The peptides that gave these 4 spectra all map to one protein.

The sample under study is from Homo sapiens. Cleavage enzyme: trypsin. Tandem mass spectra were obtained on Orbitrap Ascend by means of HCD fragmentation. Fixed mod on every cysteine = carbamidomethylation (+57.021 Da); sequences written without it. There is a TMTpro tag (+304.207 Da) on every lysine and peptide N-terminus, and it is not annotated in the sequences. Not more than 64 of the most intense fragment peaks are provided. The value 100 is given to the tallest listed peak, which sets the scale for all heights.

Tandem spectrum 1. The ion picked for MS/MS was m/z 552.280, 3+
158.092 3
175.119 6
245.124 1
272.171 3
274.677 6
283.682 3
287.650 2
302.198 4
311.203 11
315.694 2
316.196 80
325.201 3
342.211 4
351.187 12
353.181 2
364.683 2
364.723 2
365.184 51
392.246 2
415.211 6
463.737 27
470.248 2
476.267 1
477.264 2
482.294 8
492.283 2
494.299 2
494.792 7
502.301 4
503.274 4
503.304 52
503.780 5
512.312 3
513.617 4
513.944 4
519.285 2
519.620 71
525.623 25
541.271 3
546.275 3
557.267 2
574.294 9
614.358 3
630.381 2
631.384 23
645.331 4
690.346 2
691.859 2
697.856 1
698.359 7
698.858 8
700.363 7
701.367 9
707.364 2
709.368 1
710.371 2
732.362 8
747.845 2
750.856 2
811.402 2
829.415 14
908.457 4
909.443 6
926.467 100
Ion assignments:
mz,ion
175.119,y1
574.294,y5
287.650,y5²⁺
645.331,y6
732.362,y7
829.415,y8
415.211,y8²⁺
926.467,y9
463.737,y9²⁺
392.246,b1
274.677,b2²⁺
365.184,b3²⁺
541.271,b7²⁺
158.092,y1-NH3
245.124,y2-NH3
557.267,y5-NH3
811.402,y8-H2O
908.457,y9-H2O
909.443,y9-NH3
631.384,b3-H3PO4
316.196,b3-H3PO4²⁺
364.723,b4-H3PO4²⁺
492.283,b7-H3PO4²⁺
701.367,a3
519.620,prec-H3PO4³⁺
546.275,prec-H2O³⁺
353.181,int. PPSA
Call: SRT[Phospho]PPSAPSQSR (0.99)

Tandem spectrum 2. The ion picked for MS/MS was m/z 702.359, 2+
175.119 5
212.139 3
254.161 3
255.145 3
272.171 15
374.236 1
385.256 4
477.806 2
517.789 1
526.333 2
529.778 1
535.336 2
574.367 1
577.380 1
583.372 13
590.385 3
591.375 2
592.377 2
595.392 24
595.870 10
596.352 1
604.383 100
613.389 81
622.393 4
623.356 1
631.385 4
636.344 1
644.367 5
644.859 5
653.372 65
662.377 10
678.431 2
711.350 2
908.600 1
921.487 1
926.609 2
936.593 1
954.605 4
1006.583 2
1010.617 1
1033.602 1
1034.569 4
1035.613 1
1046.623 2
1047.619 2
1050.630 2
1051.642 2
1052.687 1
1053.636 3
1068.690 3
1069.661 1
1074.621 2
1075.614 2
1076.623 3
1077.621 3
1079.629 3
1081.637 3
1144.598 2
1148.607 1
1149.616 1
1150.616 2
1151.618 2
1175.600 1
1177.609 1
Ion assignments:
mz,ion
175.119,y1
272.171,y2
385.256,y3
595.392,y5
254.161,y2-H2O
255.145,y2-NH3
678.431,y6-H3PO4
711.350,b3-H3PO4
921.487,b5-H3PO4
1034.569,b6-H3PO4
517.789,b6-H3PO4²⁺
653.372,prec-H3PO4²⁺
Call: S[Phospho]RT[Phospho]PLLPR (0.99)

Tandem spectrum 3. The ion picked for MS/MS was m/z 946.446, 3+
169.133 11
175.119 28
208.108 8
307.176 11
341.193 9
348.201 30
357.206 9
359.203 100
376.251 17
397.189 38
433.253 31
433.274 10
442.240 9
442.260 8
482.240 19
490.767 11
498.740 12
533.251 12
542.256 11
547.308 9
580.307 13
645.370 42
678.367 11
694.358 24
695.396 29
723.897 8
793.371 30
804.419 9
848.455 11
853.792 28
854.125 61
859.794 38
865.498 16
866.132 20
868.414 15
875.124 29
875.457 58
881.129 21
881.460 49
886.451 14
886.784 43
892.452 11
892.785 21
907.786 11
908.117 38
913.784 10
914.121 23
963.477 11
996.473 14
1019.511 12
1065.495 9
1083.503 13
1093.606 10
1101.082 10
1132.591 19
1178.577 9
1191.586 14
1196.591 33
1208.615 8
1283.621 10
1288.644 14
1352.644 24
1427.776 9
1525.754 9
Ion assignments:
mz,ion
175.119,y1
359.203,y3
793.371,y6
397.189,y6²⁺
963.477,y8
482.240,y8²⁺
1191.586,y10
694.358,y12²⁺
376.251,b1
433.274,b2
580.307,b3
868.414,b6
996.473,b7
1083.503,b8
1196.591,b9
1283.621,b10
341.193,y3-H2O
442.240,y4-H3PO4
695.396,y6-H3PO4
348.201,y6-H3PO4²⁺
865.498,y8-H3PO4
433.253,y8-H3PO4²⁺
490.767,y9-H3PO4²⁺
1093.606,y10-H3PO4
547.308,y10-H3PO4²⁺
645.370,y12-H3PO4²⁺
804.419,b6-CH4SO
1019.511,b8-CH4SO
1065.495,b8-H2O
1132.591,b9-CH4SO
1178.577,b9-H2O
1352.644,b11-H3PO4
913.784,prec-H3PO4³⁺
914.121,prec-H3PO4³⁺+i
Call: AGM[Oxidation]SSNQSISS[Phospho]PVLDAVPRT[Phospho]PSR (0.95)

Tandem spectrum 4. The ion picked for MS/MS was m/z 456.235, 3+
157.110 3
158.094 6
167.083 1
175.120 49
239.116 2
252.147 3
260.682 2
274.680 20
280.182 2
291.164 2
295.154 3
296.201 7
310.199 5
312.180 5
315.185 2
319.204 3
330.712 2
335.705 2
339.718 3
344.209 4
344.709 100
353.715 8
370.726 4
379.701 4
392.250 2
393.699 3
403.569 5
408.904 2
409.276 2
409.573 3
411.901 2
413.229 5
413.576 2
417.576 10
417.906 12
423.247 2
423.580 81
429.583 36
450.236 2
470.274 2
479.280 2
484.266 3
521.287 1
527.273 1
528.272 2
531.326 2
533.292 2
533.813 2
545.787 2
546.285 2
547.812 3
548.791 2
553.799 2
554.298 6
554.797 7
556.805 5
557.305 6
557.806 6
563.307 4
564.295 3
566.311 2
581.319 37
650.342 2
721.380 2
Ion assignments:
mz,ion
175.120,y1
312.180,y2
413.229,y3
484.266,y4
581.319,y5
291.164,y5²⁺
392.250,b1
274.680,b2²⁺
310.199,b3²⁺
393.699,b4²⁺
528.272,b7²⁺
157.110,y1-H2O
158.094,y1-NH3
295.154,y2-NH3
563.307,y5-H2O
564.295,y5-NH3
650.342,y6-H3PO4
721.380,y7-H3PO4
531.326,b2-NH3
344.709,b4-H3PO4²⁺
479.280,b7-H3PO4²⁺
547.812,b8-H3PO4²⁺
423.580,prec-H3PO4³⁺
450.236,prec-H2O³⁺
239.116,int. TH
Call: SRAS[Phospho]PATHR (0.99)

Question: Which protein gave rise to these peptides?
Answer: Serine/arginine repetitive matrix protein 2 (SRRM2, Q9UQ35).